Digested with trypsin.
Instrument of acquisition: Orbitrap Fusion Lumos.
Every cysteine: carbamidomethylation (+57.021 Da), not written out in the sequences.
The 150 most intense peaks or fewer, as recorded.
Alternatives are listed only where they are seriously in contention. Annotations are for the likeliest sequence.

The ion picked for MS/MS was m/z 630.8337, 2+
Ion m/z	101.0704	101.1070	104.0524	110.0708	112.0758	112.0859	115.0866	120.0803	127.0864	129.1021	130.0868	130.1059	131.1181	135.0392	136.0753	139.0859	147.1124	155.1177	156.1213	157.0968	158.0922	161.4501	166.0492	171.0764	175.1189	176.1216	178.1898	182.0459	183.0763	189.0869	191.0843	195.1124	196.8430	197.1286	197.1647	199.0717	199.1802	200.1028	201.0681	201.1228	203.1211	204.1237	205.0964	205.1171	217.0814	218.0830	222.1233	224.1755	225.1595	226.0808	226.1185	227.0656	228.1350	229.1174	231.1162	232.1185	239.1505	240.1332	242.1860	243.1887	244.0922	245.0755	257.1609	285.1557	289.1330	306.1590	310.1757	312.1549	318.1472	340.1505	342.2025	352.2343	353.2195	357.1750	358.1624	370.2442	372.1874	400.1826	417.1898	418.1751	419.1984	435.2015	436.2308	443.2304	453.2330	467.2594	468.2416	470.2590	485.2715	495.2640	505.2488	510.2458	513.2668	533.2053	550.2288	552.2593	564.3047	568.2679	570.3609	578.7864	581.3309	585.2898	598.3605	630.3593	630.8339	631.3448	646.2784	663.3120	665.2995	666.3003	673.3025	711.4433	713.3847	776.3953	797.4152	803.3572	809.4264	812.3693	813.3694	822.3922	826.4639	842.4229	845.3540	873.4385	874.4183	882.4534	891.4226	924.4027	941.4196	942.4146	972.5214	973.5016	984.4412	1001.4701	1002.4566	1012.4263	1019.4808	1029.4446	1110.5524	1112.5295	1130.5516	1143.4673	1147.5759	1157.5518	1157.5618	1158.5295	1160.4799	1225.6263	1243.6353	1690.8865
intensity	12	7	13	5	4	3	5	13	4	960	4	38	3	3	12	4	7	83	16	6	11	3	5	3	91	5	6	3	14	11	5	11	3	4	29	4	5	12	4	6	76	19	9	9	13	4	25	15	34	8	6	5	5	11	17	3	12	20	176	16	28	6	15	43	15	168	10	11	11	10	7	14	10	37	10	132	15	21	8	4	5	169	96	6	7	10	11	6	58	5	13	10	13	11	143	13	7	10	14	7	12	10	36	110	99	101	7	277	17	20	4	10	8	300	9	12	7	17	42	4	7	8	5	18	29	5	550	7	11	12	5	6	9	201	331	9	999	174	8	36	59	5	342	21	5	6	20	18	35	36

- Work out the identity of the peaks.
  175.1189: y1+ +R, 306.1590: y2+ +M, 435.2015: y3+ +E, 550.2288: y4+ +D, 663.3120: y5+ +L, 776.3953: y6+ +I, 891.4226: y7+ +D, 1019.4808: y8+ +Q, 510.2458: y8++, 1147.5759: y9+ +K, 242.1860: b2+ +LK, 370.2442: b3+ +Q, 485.2715: b4+ +D, 598.3605: b5+ +I, 711.4433: b6+ +L, 826.4639: b7+ +D, 158.0922: y1-NH3+, 289.1330: y2-NH3+, 417.1898: y3-H2O+, 418.1751: y3-NH3+, 533.2053: y4-NH3+, 1001.4701: y8-H2O+, 1002.4566: y8-NH3+, 1130.5516: y9-NH3+, 224.1755: b2-H2O+, 225.1595: b2-NH3+, 352.2343: b3-H2O+, 353.2195: b3-NH3+, 467.2594: b4-H2O+, 468.2416: b4-NH3+, 581.3309: b5-NH3+, 570.3609: a5+, 630.8339: precursor++, 201.1228: int(DI-CO), 217.0814: int(DE-CO), 227.0656: int(DE-H2O), 229.1174: int(DI), 244.0922: int(QD), 245.0755: int(DE), 257.1609: int(KQ), 340.1505: int(LDE-H2O), 342.2025: int(DIL), 357.1750: int(QDI), 358.1624: int(LDE), 372.1874: int(KQD), 470.2590: int(QDIL), 101.0704: Q immonium, 101.1070: K immonium, 104.0524: M immonium, 112.0859: R-NH3 immonium, 176.1216: y1+ isotope, 218.0830: int(DE-CO) isotope, 243.1887: b2+ isotope

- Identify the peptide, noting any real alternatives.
  LKQDILDEMR
Confidence in the match: near certain

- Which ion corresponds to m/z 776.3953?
  Ion: y6+. m/z: 776.3953. Corresponds to the last 6 residues (ILDEMR), charge 1+.